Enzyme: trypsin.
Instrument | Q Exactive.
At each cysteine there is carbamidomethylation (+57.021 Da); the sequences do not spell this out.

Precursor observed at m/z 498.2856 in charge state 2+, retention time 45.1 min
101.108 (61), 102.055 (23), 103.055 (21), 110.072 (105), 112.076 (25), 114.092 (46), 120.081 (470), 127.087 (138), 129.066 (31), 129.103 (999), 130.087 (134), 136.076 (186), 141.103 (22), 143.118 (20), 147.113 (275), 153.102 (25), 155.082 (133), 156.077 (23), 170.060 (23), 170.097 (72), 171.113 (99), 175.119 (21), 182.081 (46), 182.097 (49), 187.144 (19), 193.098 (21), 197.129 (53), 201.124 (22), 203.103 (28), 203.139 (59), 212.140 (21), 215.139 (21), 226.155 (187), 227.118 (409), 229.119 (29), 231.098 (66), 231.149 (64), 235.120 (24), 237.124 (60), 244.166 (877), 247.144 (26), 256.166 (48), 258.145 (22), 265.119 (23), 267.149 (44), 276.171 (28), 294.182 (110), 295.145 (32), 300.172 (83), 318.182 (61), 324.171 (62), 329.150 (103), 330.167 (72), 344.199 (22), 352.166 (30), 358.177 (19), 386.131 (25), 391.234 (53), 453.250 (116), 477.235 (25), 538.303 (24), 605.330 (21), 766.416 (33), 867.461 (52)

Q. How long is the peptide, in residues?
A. The peptide is 8 residues long.

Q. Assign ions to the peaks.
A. 147.113 y1, 244.166 y2, 391.234 y3, 538.303 y4, 766.416 y6, 867.461 y7, 605.330 b5, 129.103 y1-H2O, 130.087 y1-NH3, 226.155 y2-H2O, 212.140 b2-H2O, 101.108 a1, 330.167 internal-TEV, 477.235 internal-TEVF, 102.055 imm. E, 120.081 imm. F

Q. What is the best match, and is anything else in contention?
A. KTEVFFPK
Match confidence: high